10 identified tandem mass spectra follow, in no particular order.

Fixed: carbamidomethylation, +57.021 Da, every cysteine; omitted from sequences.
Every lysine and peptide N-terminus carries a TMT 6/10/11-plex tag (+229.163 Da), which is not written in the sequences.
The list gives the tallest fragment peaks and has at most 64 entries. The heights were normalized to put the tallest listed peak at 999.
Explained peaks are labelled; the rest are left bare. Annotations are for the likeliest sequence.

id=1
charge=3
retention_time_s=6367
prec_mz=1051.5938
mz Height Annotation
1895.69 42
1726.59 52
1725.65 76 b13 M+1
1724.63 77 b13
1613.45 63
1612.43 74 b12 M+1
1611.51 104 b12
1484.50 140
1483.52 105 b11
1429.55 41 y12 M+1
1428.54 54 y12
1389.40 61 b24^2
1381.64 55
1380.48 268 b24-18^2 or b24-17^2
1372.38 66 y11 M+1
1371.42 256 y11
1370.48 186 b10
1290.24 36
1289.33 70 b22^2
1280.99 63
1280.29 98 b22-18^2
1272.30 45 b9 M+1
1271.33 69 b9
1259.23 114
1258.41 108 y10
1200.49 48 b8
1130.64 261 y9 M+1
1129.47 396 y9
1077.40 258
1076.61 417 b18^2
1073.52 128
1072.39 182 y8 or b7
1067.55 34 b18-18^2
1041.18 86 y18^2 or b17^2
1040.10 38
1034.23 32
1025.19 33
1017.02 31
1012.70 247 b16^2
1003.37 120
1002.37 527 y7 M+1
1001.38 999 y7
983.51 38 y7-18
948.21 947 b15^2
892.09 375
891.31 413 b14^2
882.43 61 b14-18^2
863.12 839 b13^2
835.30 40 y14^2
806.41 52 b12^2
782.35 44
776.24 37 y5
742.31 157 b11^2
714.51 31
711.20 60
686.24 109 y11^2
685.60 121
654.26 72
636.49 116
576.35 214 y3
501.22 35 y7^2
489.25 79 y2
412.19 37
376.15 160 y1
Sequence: CLPLEETQAVLQLGIEGAPQSLSIK, probability 0.99
Modified residues: only the fixed ones
Calculated monoisotopic mass: 3151.7568 Da
Explained intensity: 80%
Organism: Mus musculus

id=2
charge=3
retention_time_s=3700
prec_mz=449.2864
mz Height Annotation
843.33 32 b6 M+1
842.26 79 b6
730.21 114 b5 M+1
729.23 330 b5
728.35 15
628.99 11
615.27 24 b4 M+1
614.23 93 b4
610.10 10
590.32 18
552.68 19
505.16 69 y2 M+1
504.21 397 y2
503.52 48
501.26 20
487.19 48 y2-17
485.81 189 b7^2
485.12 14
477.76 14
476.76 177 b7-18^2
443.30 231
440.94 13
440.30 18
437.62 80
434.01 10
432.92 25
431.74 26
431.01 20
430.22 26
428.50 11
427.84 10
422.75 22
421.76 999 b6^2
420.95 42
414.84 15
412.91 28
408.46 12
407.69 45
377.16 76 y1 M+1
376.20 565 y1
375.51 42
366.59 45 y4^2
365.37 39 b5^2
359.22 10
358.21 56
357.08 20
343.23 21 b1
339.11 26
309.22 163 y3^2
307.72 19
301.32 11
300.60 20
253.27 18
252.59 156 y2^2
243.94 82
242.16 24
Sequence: ITGLDLQK, probability 0.98
Modified residues: only the fixed ones
Calculated monoisotopic mass: 1344.8382 Da
Explained intensity: 76%
Organism: Mus musculus

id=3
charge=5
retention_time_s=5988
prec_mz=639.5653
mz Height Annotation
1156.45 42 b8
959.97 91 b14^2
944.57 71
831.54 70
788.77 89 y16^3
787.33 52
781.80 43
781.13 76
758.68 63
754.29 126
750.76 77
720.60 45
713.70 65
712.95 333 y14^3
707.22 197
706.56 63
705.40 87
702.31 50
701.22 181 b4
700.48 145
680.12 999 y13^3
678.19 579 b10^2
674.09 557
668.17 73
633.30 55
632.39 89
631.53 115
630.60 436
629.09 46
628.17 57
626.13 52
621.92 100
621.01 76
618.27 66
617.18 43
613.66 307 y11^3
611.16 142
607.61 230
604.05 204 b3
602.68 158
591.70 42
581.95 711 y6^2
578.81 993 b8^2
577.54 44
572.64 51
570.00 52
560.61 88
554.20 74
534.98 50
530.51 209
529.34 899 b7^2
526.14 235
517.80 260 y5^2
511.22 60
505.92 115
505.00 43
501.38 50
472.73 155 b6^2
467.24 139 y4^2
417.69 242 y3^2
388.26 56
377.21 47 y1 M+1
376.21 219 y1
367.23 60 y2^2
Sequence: NLFPENLVQACFQQIQTVTKK, probability 0.99
Modified residues: only the fixed ones
Calculated monoisotopic mass: 3192.7938 Da
Explained intensity: 58%
Organism: Mus musculus

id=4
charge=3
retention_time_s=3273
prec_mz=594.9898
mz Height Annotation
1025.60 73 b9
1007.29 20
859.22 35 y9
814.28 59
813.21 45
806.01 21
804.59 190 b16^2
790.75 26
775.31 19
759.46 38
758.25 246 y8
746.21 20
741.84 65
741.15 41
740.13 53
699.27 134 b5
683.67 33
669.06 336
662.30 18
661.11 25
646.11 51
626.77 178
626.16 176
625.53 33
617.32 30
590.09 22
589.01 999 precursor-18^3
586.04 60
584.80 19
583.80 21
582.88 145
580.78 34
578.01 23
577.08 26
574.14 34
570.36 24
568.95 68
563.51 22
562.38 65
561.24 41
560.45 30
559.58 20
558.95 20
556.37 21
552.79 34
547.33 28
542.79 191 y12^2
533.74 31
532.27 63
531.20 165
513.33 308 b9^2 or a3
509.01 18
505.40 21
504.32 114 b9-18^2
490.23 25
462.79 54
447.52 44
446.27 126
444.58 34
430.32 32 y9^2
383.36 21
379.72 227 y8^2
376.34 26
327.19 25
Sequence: TLPGTPGATPPASGSSR, probability 0.90
Modified residues: only the fixed ones
Calculated monoisotopic mass: 1781.9475 Da
Explained intensity: 49%
Organism: Mus musculus

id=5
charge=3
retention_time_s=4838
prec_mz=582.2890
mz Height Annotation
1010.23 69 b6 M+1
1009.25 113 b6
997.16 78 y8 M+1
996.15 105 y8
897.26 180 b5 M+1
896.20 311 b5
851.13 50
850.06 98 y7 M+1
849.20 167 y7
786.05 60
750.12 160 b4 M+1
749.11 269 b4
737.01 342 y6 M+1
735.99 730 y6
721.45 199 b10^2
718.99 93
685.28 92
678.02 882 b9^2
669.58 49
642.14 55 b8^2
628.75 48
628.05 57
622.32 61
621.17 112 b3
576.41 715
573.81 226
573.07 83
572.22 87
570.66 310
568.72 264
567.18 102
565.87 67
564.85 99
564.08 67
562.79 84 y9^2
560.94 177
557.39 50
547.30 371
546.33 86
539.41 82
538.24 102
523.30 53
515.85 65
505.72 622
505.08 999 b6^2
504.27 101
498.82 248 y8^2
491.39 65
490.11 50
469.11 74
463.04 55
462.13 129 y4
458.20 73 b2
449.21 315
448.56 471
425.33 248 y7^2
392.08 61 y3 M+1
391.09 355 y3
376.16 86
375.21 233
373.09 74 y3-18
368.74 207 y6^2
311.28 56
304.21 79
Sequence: DIYQFLCNASER, probability 0.99
Modified residues: only the fixed ones
Calculated monoisotopic mass: 1743.8453 Da
Explained intensity: 53%
Organism: Mus musculus

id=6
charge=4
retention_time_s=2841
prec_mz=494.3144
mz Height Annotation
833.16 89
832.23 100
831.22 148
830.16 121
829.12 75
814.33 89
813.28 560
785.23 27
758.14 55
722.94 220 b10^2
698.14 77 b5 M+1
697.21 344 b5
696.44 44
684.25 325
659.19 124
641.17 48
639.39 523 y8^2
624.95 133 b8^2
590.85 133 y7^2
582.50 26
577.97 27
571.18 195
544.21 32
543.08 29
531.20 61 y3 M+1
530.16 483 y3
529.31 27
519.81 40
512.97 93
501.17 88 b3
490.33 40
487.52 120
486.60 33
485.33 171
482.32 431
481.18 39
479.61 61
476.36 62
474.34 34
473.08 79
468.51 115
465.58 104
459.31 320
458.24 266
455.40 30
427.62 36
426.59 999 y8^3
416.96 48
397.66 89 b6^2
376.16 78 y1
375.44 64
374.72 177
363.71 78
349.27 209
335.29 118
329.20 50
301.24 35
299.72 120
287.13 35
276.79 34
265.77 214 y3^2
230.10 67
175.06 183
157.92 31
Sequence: DVGPVPPKPVPGK, probability 0.99
Modified residues: only the fixed ones
Calculated monoisotopic mass: 1973.2282 Da
Explained intensity: 39%
Organism: Mus musculus

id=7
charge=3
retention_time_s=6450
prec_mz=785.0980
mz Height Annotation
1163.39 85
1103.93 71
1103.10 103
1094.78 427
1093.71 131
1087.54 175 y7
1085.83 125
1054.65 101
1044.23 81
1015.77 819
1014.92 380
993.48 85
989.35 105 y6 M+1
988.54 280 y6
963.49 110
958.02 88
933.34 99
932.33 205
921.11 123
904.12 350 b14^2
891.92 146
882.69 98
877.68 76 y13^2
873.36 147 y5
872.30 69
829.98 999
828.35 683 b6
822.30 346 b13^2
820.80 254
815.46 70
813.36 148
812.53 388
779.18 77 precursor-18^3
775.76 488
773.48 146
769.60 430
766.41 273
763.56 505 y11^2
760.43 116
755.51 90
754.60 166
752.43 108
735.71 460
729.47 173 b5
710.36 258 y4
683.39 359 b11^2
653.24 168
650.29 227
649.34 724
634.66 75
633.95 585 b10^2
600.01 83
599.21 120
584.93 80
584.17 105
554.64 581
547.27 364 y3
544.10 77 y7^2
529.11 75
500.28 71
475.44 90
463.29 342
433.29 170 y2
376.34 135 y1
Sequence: SVLAEVPNQVVDYYNGK, probability 0.99
Modified residues: only the fixed ones
Calculated monoisotopic mass: 2352.2731 Da
Explained intensity: 32%
Organism: Mus musculus

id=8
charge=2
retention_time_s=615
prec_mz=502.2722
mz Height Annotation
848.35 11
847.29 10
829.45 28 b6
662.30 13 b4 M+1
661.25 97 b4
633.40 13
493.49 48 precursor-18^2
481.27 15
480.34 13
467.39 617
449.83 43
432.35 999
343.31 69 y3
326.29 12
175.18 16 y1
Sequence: TSNEPAR, probability 0.90
Modified residues: only the fixed ones
Calculated monoisotopic mass: 1002.5297 Da
Explained intensity: 14%
Organism: Mus musculus

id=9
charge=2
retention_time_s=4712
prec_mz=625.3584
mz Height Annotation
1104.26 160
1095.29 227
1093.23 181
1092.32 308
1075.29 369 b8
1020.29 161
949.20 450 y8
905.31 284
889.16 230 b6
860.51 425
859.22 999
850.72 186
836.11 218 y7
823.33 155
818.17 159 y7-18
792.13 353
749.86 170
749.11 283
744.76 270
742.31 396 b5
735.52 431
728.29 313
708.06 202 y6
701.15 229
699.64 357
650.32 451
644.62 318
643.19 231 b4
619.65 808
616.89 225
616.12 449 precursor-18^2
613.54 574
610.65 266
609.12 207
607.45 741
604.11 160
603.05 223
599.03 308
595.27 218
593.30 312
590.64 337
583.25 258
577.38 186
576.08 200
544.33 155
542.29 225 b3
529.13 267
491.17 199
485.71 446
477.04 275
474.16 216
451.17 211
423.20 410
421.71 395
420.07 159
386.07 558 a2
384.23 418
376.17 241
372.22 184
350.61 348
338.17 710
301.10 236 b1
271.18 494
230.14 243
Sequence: ALQTVFGER, probability 0.99
Modified residues: only the fixed ones
Calculated monoisotopic mass: 1248.7029 Da
Explained intensity: 18%
Organism: Mus musculus

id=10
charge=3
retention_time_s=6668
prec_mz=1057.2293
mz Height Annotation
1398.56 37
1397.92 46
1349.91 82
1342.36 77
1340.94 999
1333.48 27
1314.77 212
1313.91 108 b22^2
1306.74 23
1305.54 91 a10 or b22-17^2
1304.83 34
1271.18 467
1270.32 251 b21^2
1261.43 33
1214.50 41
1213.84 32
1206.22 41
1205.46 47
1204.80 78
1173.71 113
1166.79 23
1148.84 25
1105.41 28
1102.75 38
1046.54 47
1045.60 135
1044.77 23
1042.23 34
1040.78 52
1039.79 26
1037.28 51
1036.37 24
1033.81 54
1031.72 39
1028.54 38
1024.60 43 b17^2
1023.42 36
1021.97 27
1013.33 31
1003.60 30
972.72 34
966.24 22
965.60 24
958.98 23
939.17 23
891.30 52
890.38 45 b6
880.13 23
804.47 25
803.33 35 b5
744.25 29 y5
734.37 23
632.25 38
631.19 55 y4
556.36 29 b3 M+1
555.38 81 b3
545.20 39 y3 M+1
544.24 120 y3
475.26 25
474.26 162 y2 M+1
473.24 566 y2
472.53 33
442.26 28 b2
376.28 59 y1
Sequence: VLIFTSPCSVDQLSSALCSMLSAPK, probability 0.90
Modified residues: only the fixed ones
Calculated monoisotopic mass: 3168.6639 Da
Explained intensity: 33%
Organism: Mus musculus

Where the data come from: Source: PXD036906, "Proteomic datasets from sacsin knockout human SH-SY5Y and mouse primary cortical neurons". Derived from Mus musculus. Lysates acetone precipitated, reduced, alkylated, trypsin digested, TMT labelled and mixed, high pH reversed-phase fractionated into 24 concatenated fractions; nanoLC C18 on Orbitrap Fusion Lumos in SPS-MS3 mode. Digestion protease: trypsin. The data were collected using CID fragmentation. Low-resolution MS/MS; allow 0.5 m/z on fragment masses.